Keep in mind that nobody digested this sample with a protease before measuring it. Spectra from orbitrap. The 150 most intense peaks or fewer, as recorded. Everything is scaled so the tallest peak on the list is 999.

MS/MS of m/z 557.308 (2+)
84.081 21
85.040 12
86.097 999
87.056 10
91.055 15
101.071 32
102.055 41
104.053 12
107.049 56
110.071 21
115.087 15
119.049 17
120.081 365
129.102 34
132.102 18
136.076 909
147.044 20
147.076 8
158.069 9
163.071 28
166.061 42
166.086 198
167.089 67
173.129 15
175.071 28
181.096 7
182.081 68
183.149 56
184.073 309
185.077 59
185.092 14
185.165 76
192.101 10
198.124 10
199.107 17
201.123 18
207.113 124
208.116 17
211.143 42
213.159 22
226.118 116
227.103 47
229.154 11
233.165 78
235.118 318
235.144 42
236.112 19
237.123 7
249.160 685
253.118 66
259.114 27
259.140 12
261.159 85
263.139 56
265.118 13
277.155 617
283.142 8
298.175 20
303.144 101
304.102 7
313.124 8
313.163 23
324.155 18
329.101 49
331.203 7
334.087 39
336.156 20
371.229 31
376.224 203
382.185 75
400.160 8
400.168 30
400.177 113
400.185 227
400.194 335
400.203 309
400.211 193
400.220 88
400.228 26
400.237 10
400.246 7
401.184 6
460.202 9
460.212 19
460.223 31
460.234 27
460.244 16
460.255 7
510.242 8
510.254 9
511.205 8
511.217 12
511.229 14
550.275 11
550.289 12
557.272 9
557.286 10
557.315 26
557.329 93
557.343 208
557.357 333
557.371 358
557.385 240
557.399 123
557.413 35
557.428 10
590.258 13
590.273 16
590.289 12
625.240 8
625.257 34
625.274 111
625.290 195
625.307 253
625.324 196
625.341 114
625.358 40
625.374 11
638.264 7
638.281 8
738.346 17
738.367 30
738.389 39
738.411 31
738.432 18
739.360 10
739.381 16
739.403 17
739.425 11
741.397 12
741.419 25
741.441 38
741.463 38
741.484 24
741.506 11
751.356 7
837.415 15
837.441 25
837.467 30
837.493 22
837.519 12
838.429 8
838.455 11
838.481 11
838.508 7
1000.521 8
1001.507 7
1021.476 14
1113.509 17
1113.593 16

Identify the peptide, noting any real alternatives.
IYVIPQPHF
How sure: high
Not ruled out: nothing close

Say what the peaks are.
86.097: imm L/I
136.076: imm Y
249.160: a_2
277.155: b_2
120.081: imm F
400.194: y_3
235.118: internal PH
625.307: y_5
376.224: b_3
166.086: y_1
226.118: internal PQ
303.144: y_2
185.165: internal VI-CO
382.185: y_3-H2O
167.089: y_1 isotope
183.149: internal IP-CO
263.139: internal YV
235.144: internal YV-CO
211.143: internal IP
738.389: y_6
101.071: imm Q
837.467: y_7
313.163: y_5++
213.159: internal VI
110.071: imm H
511.229: y_4-NH3
259.140: b_2-H2O
198.124: internal PQ-CO
510.242: y_4-H2O
1000.521: y_8

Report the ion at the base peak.
Ion imm L/I is the peak at m/z 86.097: the immonium ion of leucine or isoleucine.

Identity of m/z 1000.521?
The ion at m/z 1000.521 is y_8, corresponding to the last 8 residues (YVIPQPHF), charge 1+.

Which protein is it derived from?
Outer kinetochore KNL1 complex subunit KNL1 (KNL1, Q8NG31), residues 1463 to 1471.

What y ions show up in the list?
y1, y2, y3, y5, y6, y7 and y8.